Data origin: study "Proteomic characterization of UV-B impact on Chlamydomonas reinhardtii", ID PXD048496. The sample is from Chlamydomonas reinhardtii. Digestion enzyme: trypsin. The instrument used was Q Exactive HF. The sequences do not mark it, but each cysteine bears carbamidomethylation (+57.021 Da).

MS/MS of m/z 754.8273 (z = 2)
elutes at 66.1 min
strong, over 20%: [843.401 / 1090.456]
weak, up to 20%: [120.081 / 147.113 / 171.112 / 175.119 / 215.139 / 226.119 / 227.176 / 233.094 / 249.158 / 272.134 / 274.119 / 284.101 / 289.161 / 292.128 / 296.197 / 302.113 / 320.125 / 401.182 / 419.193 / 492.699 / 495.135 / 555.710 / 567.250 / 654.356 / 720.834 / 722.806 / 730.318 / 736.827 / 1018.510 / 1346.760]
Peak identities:
ion	m/z
y1 +R	175.119
y2 +N	289.161
y4 +YD	567.250
y5 +Y	730.318
y6 +L	843.401
y8 +SC	1090.456
b2 +(+27.99)-FG	233.094
b3 +S	320.125
b4 +V	419.193
y2-NH3	272.134
b3-H2O	302.113
b4-H2O	401.182
a3	292.128
F immonium	120.081
Ranked matches:
1. (+27.99)-FGSVSCLYYDNR	85%
Matched intensity: 69%
Cleavages seen: 8 of 11
Stretches of unproven order: F1-G2, S5-C6, Y9-D10